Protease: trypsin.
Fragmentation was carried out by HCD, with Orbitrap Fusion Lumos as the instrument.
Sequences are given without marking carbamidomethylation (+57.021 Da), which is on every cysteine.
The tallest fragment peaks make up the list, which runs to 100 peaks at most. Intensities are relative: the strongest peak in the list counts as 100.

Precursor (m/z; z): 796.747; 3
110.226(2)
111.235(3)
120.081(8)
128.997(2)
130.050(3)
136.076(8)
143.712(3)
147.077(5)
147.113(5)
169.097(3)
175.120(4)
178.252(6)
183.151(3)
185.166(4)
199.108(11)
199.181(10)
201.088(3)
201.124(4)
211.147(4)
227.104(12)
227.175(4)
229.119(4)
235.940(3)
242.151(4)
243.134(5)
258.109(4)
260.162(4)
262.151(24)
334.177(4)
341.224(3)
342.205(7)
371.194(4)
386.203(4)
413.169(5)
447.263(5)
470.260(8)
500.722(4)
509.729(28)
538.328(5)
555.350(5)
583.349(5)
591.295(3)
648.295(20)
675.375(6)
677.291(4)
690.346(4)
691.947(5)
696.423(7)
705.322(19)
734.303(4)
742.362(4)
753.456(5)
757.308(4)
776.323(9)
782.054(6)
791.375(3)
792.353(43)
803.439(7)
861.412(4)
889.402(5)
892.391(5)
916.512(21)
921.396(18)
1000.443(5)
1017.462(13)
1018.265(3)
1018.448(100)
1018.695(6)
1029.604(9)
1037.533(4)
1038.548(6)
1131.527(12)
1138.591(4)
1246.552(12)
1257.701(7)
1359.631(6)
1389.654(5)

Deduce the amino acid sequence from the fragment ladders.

The precursor, m/z 796.747 with charge state 3+, has neutral mass 2387.219 Da.

Reading from the C-terminal end, the y series starts at water plus a proton (19.018):
y1 175.120: +156.102 = R
y2 262.151: +87.031 = S
y 648.295: +386.144 = a gap that this step does not resolve
y 705.322: +57.027 = G
y 792.353: +87.031 = S
y 921.396: +129.043 = E
y 1018.448: +97.052 = P
y 1131.527: +113.079 = L/I
y 1246.552: +115.025 = D
y 1359.631: +113.079 = L/I
From the final y ion to the full peptide (MH+): 1028.60 = a gap that this step does not resolve

b series read N-terminus first; origin at a proton (1.007):
b2 227.175: +226.168 = a gap consistent with L/I + L/I
b 583.349: +356.174 = a gap that this step does not resolve
b 696.423: +113.074 = L/I
b 753.456: +57.033 = G
b 916.512: +163.056 = Y
b 1029.604: +113.092 = L/I
b 1257.701: +228.097 = tentatively D + L/I, or E + V, or M + P, or N + N, order unknown

These singly charged ions give only part of the sequence: {226.168}{356.174}LGYLLDLPESG{386.144}SR. Each L may be isoleucine.

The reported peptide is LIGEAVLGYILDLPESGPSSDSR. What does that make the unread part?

226.168 Da is LI, whose residues add up to 226.168.
356.174 Da is GEAV, whose residues add up to 356.170.
386.144 Da is PSSD, whose residues add up to 386.144.
The whole peptide comes to 2387.222 Da, against 2387.219 measured.

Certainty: near certain, 99%
Ion assignments:
- 1018.448: y10+
- 792.353: y8+
- 509.729: y10++
- 262.151: y2+
- 916.512: b9+
- 648.295: y6+
- 705.322: y7+
- 921.396: y9+
- 1246.552: y12+
- 1131.527: y11+
- 227.104: int(PE)
- 199.108: int(PE-CO)
- 199.181: a2+
- 1029.604: b10+
- 136.076: immonium Y
- 1257.701: b12+
- 342.205: int(ILD)
- 696.423: b7+
- 1359.631: y13+
- 1000.443: y10-H2O+
- 583.349: b6+
- 753.456: b8+
- 447.263: int(LGYI)
- 555.350: a6+
- 227.175: b2+
- 175.120: y1+
- 258.109: int(GEA)
- 201.124: int(LD-CO)
- 500.722: y10-H2O++
- 334.177: int(LGY)
- 229.119: int(LD)
- 211.147: int(LP)
- 371.194: int(IGEA)
- 183.151: int(LP-CO)
- 201.088: int(EA)